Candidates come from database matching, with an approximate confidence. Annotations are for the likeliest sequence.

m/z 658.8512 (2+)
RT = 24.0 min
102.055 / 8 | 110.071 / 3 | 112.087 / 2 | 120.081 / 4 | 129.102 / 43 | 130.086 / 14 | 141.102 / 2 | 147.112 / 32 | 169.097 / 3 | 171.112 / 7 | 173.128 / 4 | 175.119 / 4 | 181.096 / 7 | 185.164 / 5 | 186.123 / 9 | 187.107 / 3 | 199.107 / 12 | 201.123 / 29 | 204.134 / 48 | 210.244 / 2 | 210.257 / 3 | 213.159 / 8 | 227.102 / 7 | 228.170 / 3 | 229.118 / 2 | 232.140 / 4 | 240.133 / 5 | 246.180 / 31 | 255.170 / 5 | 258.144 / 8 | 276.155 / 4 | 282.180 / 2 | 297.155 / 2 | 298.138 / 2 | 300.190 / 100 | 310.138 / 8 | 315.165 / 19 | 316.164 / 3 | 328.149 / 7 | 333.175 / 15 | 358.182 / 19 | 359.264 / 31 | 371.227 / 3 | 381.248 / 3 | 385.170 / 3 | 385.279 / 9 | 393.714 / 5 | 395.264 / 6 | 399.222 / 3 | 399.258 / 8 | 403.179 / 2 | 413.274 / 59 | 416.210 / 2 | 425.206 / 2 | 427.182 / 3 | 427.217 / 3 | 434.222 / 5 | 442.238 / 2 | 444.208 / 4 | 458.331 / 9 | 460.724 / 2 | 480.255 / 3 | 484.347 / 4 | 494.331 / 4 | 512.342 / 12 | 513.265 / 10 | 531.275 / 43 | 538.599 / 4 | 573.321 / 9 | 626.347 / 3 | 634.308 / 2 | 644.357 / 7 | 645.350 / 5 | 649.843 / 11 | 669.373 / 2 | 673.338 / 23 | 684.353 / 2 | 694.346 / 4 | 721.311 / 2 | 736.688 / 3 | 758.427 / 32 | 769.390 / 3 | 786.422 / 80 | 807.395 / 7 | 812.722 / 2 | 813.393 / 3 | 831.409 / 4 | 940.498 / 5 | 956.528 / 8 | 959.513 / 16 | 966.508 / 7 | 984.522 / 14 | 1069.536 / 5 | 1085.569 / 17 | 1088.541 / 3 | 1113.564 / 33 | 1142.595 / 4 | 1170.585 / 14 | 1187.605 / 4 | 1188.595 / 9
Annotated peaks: imm(E) = 102.055 | imm(R-17) = 112.087 | imm(F) = 120.081 | y1-18 = 129.102 | y1-17 = 130.086 | internal PA-28 = 141.102 | y1 = 147.112 | internal PA = 169.097 | internal PT-28 = 171.112 | internal PT-18 = 181.096 | y2-18 = 186.123 | y2-17 = 187.107 | internal PT = 199.107 | y2 = 204.134 | internal PTE-18 = 310.138 | y3-18 = 315.165 | internal PAF = 316.164 | internal PTE = 328.149 | y3 = 333.175 | b3 = 358.182 | internal PTEG = 385.170 | b7^2 = 393.714 | y4-18 = 416.210 | y4 = 434.222 | b8^2 = 442.238 | y5-18 = 513.265 | y5 = 531.275 | y6-18 = 626.347 | y6 = 644.357 | parent-18^2 = 649.843 | b6 = 673.338 | a7 = 758.427 | b7-17 = 769.390 | b7 = 786.422 | a9 = 956.528 | y9 = 959.513 | b9-18 = 966.508 | b9 = 984.522 | a10 = 1085.569 | b10 = 1113.564 | a11 = 1142.595 | b11 = 1170.585
Candidates: {"SNRPAFLPTEGK": "99%"}
Monoisotopic mass: 1315.6884 Da
Matched intensity: 56%
Protein match: Alpha-actinin-1-like (LOC116297027, A0A6P8HXB0)
Termini: one end was not made by the enzyme

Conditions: The sample was obtained from Actinia fragacea. Proteome survey of the sea anemone Actinia fragacea, comparing the venomous nematocyst extract with four tissues (acrorhagi, tentacles, mesenteric filaments, column) and mucus secretion. Nematocysts were isolated from pooled tentacles of specimen batches, and tissues and mucus were dissected from three specimens, to catalogue toxins, antimicrobial peptides and other bioactive proteins. Sample conditions: extract: SDT buffer protein extract, trypsin digest. The peptides come from proteins digested with trypsin. For these measurements the instrument was Q Exactive HF.